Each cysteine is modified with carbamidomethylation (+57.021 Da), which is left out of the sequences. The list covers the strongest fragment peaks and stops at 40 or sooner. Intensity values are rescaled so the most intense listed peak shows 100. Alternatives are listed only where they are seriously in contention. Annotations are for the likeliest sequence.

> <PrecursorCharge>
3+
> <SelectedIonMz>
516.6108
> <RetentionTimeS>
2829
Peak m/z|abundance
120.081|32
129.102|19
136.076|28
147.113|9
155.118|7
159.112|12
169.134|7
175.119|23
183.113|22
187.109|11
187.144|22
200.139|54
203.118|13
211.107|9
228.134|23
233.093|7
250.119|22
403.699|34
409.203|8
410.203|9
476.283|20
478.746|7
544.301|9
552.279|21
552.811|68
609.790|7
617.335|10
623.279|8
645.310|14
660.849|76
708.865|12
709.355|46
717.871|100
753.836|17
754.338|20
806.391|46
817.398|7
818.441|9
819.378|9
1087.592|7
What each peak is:
120.08  immonium F
175.12  y1
200.14  a2
211.11  b2-NH3
228.13  b2
476.28  y4
544.30  y9-NH3 2+
552.81  y9 2+
617.34  y10 2+
660.85  y11 2+
708.87  y12-H2O 2+
709.36  y12-NH3 2+
717.87  y12 2+
1087.59  y9-NH3
Leading candidate: INSEPLRFDSTIR
Match confidence: 0.99
PTMs: none | Calculated monoisotopic mass: 1546.8104 Da | Mass error: +0.1 ppm | Intensity explained: 56% | Backbone bonds with an ion: 6 of 12 | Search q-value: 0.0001 | From protein: Apolipoprotein Ba (apoba, A0A8C4DSJ0) | Location: 1865-1877 | Observed mass: 1546.811 Da

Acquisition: Organism of origin: Dicentrarchus labrax. The sample: material: blood serum. Proteins were proteolysed with trypsin. The mass spectrometer used for acquisition was Orbitrap Exploris 480.